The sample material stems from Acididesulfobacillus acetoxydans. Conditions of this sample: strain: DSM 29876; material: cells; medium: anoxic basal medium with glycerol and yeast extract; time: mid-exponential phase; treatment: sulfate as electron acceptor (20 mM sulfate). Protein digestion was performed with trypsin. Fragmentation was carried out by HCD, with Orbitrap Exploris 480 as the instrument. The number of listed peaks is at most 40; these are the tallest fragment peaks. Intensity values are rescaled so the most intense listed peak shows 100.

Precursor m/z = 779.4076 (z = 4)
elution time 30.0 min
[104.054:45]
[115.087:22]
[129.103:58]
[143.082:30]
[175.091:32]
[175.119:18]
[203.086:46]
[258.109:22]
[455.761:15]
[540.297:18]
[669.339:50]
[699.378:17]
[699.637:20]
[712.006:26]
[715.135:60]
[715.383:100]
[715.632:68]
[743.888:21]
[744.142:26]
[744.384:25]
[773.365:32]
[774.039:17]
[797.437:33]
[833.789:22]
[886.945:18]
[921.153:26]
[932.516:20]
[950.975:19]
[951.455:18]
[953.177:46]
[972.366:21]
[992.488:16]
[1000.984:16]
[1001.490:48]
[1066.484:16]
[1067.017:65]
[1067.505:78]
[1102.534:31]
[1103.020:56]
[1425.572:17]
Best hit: AADPFDLRIEGPM[Oxidation]DAGSKEGQLEALKALR
Match confidence: 0.60
Close rivals: -
Precursor neutral mass: 3113.601 Da
Peak labels:
mz,ion
953.177,y26+++
104.054,imm(M)
143.082,b2
744.142,y27++++ iso1
258.109,b3
115.087,a2
743.888,y27++++
175.119,y1